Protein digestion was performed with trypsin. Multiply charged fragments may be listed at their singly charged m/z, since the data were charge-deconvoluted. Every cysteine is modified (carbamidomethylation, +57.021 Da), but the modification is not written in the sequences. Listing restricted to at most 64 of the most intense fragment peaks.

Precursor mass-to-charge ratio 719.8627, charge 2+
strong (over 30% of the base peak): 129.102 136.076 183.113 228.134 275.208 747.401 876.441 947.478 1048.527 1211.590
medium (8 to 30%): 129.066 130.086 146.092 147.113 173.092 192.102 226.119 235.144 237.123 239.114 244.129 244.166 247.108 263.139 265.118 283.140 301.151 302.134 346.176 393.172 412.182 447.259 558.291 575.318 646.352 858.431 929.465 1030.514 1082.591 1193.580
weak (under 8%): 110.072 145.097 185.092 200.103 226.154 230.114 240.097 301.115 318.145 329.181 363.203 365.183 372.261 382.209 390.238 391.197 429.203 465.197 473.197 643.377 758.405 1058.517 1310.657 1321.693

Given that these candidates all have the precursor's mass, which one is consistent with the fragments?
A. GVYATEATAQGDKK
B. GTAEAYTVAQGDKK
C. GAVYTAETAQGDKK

GAVYTAETAQGDKK (C).

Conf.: confident, 99%
Ions assigned:
| m/z | ion |
|---|---|
| 129.066 | b2 |
| 129.102 | y1-18 |
| 130.086 | y1-17 |
| 136.076 | Y immonium |
| 145.097 | internal TA-28 |
| 147.113 | y1 |
| 173.092 | internal TA |
| 200.103 | internal AQ |
| 228.134 | b3 |
| 235.144 | internal VY-28 |
| 237.123 | internal YT-28 |
| 244.129 | internal DK |
| 247.108 | internal YT-18 |
| 263.139 | internal VY |
| 265.118 | internal YT |
| 275.208 | y2 |
| 283.140 | internal TAQ-18 |
| 301.115 | internal QGD |
| 301.151 | internal TAQ |
| 302.134 | internal TAE |
| 363.203 | a4 |
| 390.238 | y3 |
| 391.197 | b4 |
| 447.259 | y4 |
| 465.197 | internal YTAE |
| 558.291 | y5-17 |
| 575.318 | y5 |
| 646.352 | y6 |
| 747.401 | y7 |
| 858.431 | y8-18 |
| 876.441 | y8 |
| 929.465 | y9-18 |
| 947.478 | y9 |
| 1030.514 | y10-18 |
| 1048.527 | y10 |
| 1193.580 | y11-18 |
| 1211.590 | y11 |
| 1310.657 | y12 |